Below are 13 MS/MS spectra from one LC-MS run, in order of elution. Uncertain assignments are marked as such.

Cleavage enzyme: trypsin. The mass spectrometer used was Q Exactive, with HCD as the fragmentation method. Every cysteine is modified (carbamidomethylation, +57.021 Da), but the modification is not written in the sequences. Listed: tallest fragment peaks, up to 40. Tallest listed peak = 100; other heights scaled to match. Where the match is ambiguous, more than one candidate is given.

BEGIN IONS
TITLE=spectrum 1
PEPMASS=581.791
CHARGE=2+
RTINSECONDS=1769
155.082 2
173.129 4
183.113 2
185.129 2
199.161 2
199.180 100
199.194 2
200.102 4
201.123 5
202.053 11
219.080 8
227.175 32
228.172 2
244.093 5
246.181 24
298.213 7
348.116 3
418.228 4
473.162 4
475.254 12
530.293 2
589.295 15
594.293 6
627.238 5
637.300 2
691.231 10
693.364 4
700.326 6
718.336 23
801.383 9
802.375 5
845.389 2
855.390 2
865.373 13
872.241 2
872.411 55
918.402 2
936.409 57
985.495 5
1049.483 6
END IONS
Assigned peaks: {"internal IA": 185.129, "a2": 199.180, "b2": 227.175, "y2-H2O": 228.172, "internal EGG": 244.093, "y2": 246.181, "b3": 298.213, "y4": 418.228, "y5": 475.254, "b8": 801.383}
What it could be:
1. IIAMEEGGDVK via the M+1 peak	strong
Chemical formula: C49H84N12O18S
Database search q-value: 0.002
Precursor neutral mass: 1161.567 Da (M+1 peak)

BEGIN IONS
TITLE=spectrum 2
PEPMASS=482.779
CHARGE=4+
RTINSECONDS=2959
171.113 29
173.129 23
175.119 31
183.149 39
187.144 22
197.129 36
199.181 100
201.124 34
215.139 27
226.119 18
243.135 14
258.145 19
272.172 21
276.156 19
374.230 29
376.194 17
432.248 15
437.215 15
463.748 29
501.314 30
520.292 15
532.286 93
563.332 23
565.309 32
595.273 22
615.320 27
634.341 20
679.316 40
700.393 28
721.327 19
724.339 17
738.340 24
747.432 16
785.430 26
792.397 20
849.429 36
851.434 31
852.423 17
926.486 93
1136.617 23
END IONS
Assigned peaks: {"a2": 199.181, "internal VEAH": 437.215, "y7++": 463.748, "b9++": 501.314, "y8++": 520.292, "y4": 563.332, "y5": 700.393, "y7": 926.486, "y9": 1136.617}
What it could be:
1. IIKVEAHPIPEHYRPK via the M+1 peak	strong
Chemical formula: C90H143N25O22
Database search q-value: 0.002
Precursor neutral mass: 1927.087 Da (M+1 peak)

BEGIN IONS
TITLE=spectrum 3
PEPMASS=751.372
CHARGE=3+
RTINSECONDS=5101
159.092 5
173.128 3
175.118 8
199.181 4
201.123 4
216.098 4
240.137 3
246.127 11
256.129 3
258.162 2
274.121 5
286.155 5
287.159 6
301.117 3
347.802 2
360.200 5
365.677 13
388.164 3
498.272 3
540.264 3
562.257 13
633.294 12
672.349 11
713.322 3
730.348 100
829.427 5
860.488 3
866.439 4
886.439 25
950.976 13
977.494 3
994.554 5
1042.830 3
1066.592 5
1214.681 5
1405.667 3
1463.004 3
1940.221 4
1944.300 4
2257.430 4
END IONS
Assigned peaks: {"internal SL-CO": 173.128, "y1": 175.118, "internal SL": 201.123, "a2": 246.127, "b2": 274.121, "y3": 360.200, "y7++": 365.677, "b3": 388.164, "b9++": 540.264, "y5": 562.257, "y6": 633.294, "y7-NH3": 713.322, "y7": 730.348, "y9": 886.439, "b13-H2O": 1405.667}
What it could be:
1. CLNGLKETYSSLGVPAN[+0.9840]SNAR	strong
2. CLNGLKETYSSLGVPANSN[+0.9840]AR	very weak
Localization is not certain.
Chemical formula: C94H154N28O34S
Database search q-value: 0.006
Precursor neutral mass: 2251.094 Da

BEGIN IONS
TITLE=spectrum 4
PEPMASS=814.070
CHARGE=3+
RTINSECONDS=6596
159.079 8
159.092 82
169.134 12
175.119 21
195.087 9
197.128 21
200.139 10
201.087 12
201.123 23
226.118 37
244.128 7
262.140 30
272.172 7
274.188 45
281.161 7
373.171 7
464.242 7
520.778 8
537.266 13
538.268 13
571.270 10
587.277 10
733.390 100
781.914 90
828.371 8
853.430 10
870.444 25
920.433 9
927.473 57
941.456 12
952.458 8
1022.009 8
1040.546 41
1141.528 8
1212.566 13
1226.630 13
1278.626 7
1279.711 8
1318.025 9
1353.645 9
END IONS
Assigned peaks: {"imm W": 159.092, "internal PV-CO": 169.134, "internal GH": 195.087, "internal PV": 197.128, "internal AE": 201.087, "b3": 226.118, "y2-H2O": 244.128, "y2": 262.140, "y3-NH3": 373.171, "y8++": 464.242, "y9++": 520.778, "y4": 537.266, "y4 M+1": 538.268, "b12++": 571.270, "y6": 733.390, "b9": 828.371, "y7-NH3": 853.430, "y7": 870.444, "y8": 927.473, "b10": 941.456, "y9": 1040.546, "b12": 1141.528, "b13": 1212.566, "y10": 1226.630}
What it could be:
1. AGPMNKGDGIAEAWLGHPVFQDK via the M+2 peak	very strong
Chemical formula: C109H164N30O32S
Precursor neutral mass: 2439.188 Da (M+2 peak)

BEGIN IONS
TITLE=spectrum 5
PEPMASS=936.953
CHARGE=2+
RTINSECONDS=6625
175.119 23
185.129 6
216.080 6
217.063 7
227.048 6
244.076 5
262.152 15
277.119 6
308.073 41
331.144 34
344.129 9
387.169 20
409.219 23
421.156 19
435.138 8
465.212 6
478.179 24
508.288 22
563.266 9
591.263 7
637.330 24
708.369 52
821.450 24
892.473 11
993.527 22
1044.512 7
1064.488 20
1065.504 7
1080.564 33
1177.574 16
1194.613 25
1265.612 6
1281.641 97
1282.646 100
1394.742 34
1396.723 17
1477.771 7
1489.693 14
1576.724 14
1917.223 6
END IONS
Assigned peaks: {"y1": 175.119, "y2": 262.152, "b3": 331.144, "y3": 409.219, "y4": 508.288, "y5": 637.330}
What it could be:
1. AVCMISNSTAISEVFSR via the M+1 peak	strong
Chemical formula: C78H130N22O27S2
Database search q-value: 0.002
Precursor neutral mass: 1871.891 Da (M+1 peak)

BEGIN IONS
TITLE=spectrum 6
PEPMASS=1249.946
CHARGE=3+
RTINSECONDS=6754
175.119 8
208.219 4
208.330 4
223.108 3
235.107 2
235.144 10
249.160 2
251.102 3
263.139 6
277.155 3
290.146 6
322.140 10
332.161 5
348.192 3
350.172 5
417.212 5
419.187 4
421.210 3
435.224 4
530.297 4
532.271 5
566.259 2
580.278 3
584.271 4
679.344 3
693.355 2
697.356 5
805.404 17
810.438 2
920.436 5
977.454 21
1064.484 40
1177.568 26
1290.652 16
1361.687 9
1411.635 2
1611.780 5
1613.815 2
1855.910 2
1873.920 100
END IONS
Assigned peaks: {"y1": 175.119, "y7-NH3++": 421.210, "b17-H2O": 1855.910, "b17": 1873.920}
What it could be:
1. LNPIGRETNTLISDM[+15.9949]TTVICLDDYHLNDRQGR via the M+1 peak	weak
2. LNPIGRETNTLISDM[+15.9949]TTVICLDDYHLN[+0.9840]DRQGR	very weak
Either deamidation, or the instrument picked a heavier isotope.
Precursor neutral mass: 3746.816 Da (M+1 peak)

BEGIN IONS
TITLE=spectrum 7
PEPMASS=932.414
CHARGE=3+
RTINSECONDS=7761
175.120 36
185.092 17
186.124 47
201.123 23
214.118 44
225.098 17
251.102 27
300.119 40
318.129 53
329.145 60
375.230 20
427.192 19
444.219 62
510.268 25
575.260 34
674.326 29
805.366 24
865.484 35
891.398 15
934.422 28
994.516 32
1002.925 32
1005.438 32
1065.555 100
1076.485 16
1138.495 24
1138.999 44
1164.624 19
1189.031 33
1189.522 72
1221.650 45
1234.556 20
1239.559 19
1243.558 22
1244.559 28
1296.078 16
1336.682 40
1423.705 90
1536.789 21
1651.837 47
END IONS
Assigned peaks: {"y1": 175.120, "b2-H2O": 185.092, "b3-H2O": 300.119, "b3": 318.129, "y4-NH3": 427.192, "y4": 444.219, "b6": 575.260, "y6": 674.326, "y24++": 1239.559}
What it could be:
1. TTDVTGTIAQFTADDGSAAEM[+15.9949]VMPGDR with a sodium ion in place of a proton (+21.982 Da) (unlocalised)	weak
Precursor neutral mass: 2794.220 Da

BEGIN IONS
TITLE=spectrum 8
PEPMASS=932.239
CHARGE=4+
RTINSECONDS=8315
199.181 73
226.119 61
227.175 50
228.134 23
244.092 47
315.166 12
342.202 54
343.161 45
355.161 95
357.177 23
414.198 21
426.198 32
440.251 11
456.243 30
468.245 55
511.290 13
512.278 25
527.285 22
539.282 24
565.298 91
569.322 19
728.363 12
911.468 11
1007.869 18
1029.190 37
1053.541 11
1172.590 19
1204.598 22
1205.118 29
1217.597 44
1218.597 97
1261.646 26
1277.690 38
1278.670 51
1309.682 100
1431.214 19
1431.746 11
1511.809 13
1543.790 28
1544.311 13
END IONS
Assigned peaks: {"a2": 199.181, "b2": 227.175, "internal AGV": 228.134, "internal DAG": 244.092, "b3": 342.202, "internal DAGV": 343.161, "internal PQE": 355.161, "internal LDAG": 357.177, "internal APQE": 426.198, "y4": 468.245, "y5": 565.298, "b6": 569.322, "y6": 728.363, "y26+++": 1029.190, "y20++": 1204.598, "y22++": 1309.682}
What it could be:
1. LLDAGVAPQEIPLPHEFLVNRDLM[+15.9949]AQLYPSFSK via the M+1 peak	weak
2. LLDAGVAPQEIPLPHEFLVN[+0.9840]RDLM[+15.9949]AQLYPSFSK	very weak
3. LLDAGVAPQ[+0.9840]EIPLPHEFLVNRDLM[+15.9949]AQLYPSFSK	very weak
4. LLDAGVAPQEIPLPHEFLVNRDLM[+15.9949]AQ[+0.9840]LYPSFSK	very weak
Either deamidation, or the instrument picked a heavier isotope.
Precursor neutral mass: 3724.927 Da (M+1 peak)

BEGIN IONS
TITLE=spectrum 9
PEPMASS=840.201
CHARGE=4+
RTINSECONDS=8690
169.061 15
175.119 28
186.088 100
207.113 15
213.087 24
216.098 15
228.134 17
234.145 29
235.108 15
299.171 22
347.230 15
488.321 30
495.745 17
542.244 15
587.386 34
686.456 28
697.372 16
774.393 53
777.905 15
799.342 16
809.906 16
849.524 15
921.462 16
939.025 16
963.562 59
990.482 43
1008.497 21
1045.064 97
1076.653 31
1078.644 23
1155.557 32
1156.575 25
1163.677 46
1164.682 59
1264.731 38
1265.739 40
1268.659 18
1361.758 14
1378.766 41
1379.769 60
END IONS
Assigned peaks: {"y2": 234.145, "y3": 347.230, "b9-H2O++": 495.745, "internal PDLTD": 542.244, "b7": 774.393, "b8": 921.462, "y16++": 939.025, "b9-H2O": 990.482, "b9": 1008.497, "y18++": 1045.064, "b10": 1155.557, "b11": 1268.659}
What it could be:
1. M[+15.9949]RLTQGAFSFLPDLTDEQIVKQIQYAISK via the M+1 peak	strong
Chemical formula: C151H242N38O46S
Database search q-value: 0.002
Precursor neutral mass: 3356.775 Da (M+1 peak)

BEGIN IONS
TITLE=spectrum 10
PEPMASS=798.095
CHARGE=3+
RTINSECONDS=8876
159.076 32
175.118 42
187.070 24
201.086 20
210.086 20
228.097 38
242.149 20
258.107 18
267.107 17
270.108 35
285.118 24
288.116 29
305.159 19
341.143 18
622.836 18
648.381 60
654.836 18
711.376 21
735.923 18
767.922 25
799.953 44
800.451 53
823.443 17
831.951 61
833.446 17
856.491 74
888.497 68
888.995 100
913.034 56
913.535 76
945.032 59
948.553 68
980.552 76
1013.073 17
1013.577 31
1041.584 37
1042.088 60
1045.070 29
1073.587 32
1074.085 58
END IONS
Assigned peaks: {"y1": 175.118, "b3-H2O": 228.097, "internal GEA": 258.107, "internal TGE-H2O": 270.108, "b4-H2O": 285.118, "internal TGE": 288.116, "y2-NH3": 305.159, "y10-CH4SO++": 622.836, "y5": 648.381, "y10++": 654.836, "y11++": 711.376, "y12-CH4SO++": 735.923, "y12++": 767.922, "y13-CH4SO++": 799.953, "y13-CH4SO++ M+1": 800.451, "y13-NH3++": 823.443, "y13++": 831.951, "y14-CH4SO++": 856.491, "y14++": 888.497, "y14++ M+1": 888.995, "y15-CH4SO++": 913.034, "y15-CH4SO++ M+1": 913.535, "y15++": 945.032, "y16-CH4SO++": 948.553, "y16++": 980.552, "y17-CH4SO++": 1013.073, "y17-CH4SO++ M+1": 1013.577, "y18-CH4SO++": 1041.584, "y18-CH4SO++ M+1": 1042.088, "y17++": 1045.070, "y18++": 1073.587, "y18++ M+1": 1074.085}
What it could be:
1. GSTGEALLQLLEM[+15.9949]RLDNVIFR via the M+1 peak	moderate
2. GSTGEALLQLLEM[+15.9949]RLDNIVFR via the M+1 peak	very weak
Another sequence also explains some of the peaks.
Precursor neutral mass: 2391.263 Da (M+1 peak)

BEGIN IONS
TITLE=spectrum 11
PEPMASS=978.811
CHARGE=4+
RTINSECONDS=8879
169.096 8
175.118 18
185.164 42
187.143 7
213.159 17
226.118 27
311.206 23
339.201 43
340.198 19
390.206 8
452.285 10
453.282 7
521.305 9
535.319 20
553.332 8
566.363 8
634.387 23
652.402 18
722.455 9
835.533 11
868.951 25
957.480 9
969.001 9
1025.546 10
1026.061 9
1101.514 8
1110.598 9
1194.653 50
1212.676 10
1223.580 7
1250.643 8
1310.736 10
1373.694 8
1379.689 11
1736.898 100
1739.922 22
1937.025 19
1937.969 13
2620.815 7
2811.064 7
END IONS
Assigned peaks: {"internal PA": 169.096, "y1": 175.118, "a2": 185.164, "b2": 213.159, "internal PAG": 226.118, "internal AAVP": 339.201, "internal PNK": 340.198, "internal PAGLI": 452.285, "b5-NH3": 535.319, "internal PAGLIT": 553.332, "internal PNKLL": 566.363, "b8": 835.533, "y14++": 868.951, "y16++": 969.001, "y17++": 1025.546, "y19++": 1110.598, "y21++": 1194.653, "y10": 1250.643, "y11": 1379.689, "y14": 1736.898, "y16": 1937.025}
What it could be:
1. VIPNKLLGVLSM[+15.9949]AAVPAGLITVPFIESINKFQNPFR via the M+2 peak	strong
Chemical formula: C183H297N45O47S
Precursor neutral mass: 3911.215 Da (M+2 peak)

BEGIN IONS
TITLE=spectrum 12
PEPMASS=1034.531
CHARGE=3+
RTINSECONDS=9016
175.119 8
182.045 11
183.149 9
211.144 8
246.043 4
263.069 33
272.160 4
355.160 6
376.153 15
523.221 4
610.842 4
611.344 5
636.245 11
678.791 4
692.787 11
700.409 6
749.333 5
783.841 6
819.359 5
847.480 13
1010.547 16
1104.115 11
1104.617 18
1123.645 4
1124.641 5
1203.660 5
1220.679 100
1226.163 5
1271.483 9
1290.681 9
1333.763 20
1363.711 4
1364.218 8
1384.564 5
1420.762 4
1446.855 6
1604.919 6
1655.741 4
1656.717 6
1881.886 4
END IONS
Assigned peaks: {"y1": 175.119, "internal LP-CO": 183.149, "internal LP": 211.144, "b2": 263.069, "internal LSA": 272.160, "b3": 376.153, "b4": 523.221, "y10++": 610.842, "y10++ M+1": 611.344, "y6": 700.409, "y7": 847.480, "y8": 1010.547, "y19++": 1104.115, "y19++ M+1": 1104.617, "y10-NH3": 1203.660, "y10": 1220.679, "b10": 1271.483, "y11": 1333.763, "y23++": 1363.711, "y23++ M+1": 1364.218, "b11": 1384.564, "y12": 1446.855, "y14": 1604.919, "b14": 1655.741, "b16": 1881.886}
What it could be:
1. DM[+15.9949]IFEQDPEQILSAILPLYFNGQILR with a sodium ion in place of a proton (+21.982 Da); the site is not settled	strong
Precursor neutral mass: 3100.571 Da

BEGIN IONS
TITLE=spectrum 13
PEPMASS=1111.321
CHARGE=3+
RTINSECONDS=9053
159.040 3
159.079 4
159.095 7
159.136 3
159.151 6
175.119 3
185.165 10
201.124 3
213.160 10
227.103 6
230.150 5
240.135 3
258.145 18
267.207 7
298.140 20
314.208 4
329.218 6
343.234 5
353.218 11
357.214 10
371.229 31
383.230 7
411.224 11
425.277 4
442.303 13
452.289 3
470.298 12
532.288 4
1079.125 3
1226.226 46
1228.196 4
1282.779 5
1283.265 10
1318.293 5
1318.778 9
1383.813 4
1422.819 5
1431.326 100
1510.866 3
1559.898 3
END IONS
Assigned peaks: {"y1": 175.119, "a2": 185.165, "internal VT": 201.124, "b2": 213.160, "internal PE": 227.103, "internal VTG-H2O": 240.135, "internal VTG": 258.145, "internal PEA": 298.140, "b3": 314.208, "a4": 343.234, "b4-H2O": 353.218, "internal VTGV": 357.214, "b4": 371.229, "internal PEAI": 411.224, "a5": 442.303, "b5-H2O": 452.289, "b5": 470.298, "y24++": 1226.226, "y28-NH3++": 1422.819, "y28++": 1431.326, "y31++": 1559.898}
What it could be:
1. IVTGVPEAIPVVGSLLVELLRGSVSVGQATLTR via the M+1 peak	strong
Chemical formula: C149H260N40O45
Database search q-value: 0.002
Precursor neutral mass: 3330.941 Da (M+1 peak)